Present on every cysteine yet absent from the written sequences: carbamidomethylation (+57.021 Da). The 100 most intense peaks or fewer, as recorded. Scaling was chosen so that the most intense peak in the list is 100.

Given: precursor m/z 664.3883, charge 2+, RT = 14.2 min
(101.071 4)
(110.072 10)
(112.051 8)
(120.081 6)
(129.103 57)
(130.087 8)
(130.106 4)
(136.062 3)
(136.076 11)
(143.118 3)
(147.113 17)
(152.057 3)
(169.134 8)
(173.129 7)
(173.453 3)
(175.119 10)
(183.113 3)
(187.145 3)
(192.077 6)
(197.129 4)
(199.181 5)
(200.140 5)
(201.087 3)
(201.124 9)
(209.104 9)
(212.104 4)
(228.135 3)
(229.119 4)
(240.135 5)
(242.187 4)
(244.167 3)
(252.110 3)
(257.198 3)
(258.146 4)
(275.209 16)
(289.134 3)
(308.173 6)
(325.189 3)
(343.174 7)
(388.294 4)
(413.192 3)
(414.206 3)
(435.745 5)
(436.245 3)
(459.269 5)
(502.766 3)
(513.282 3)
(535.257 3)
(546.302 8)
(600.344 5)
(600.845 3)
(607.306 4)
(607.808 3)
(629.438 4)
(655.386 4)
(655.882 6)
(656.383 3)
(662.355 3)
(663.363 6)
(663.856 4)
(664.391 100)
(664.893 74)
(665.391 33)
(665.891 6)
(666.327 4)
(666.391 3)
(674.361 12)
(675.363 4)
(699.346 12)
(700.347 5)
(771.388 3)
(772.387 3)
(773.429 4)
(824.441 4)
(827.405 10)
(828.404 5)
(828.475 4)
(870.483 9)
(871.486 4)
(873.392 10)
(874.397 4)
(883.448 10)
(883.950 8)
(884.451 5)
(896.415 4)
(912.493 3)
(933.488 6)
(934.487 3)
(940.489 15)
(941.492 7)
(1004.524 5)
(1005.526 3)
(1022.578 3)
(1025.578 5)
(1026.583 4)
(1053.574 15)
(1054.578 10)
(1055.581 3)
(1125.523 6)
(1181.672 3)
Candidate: RADAVADQLIKK, high
Chemical formula: C57H102N18O18; Calculated mass: 1326.7619 Da; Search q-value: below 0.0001; Measured neutral mass: 1326.762 Da
Annotated peaks: 147.113 y1; 275.209 y2; 388.294 y3; 629.438 y5; 343.174 b3; 513.282 b5; 699.346 b7; 827.405 b8; 940.489 b9; 1053.574 b10; 1181.672 b11; 129.103 y1-H2O; 130.087 y1-NH3; 257.198 y2-H2O; 912.493 a9; 1025.578 a10; 655.386 precursor-H2O++; 655.882 precursor-NH3++; 664.391 precursor++; 101.071 Q immonium; 130.106 y1-H2O 13C; 656.383 precursor-NH3++ 13C; 664.893 precursor++ 13C; 665.391 precursor++ 13C2; 665.891 precursor++ 13C3; 700.347 b7 13C; 828.404 b8 13C; 941.492 b9 13C; 1026.583 a10 13C; 1054.578 b10 13C; 1055.581 b10 13C2

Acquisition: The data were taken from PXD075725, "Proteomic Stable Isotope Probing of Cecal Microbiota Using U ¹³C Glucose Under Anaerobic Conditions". Sample details: organism: mouse cecal microbiota; treatment: 100% U-13C glucose labelling; medium: deoxygenated M9 medium with 0.3 g/L sodium thioglycolate; setting: anaerobic incubation. Digest: trypsin. The instrument in this experiment was Orbitrap Fusion Lumos; ions were fragmented by HCD.